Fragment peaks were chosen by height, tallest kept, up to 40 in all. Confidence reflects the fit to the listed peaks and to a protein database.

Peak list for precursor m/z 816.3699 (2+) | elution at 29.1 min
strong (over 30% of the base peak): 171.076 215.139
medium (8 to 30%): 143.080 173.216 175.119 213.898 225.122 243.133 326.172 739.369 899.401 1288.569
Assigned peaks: 175.119 y1, 215.139 a2, 225.122 b2-H2O, 243.133 b2, 326.172 b3-H2O, 739.369 y6, 899.401 y7
Candidates:
  ELTSTSNC(+57.02)TTYQAR	high, 90%
Modifications: carbamidomethylation on C8
Chemical formula: C65H106N20O27S
Theoretical neutral mass: 1630.7257 Da
Bonds covered: 4 of 13
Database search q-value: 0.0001
Source protein: Serine--tRNA ligase (serS, A0A2T7WSW0)
Order not fixed by the main ion series: E1-L2, T3-N7, T9-A13

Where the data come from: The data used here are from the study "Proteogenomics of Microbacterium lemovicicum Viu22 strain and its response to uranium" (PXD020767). The sample derives from Microbacterium sp. LEw-1055. Experimental condition: strain: Viu22. Proteolytic enzyme: trypsin. Instrument for these spectra: Q Exactive HF.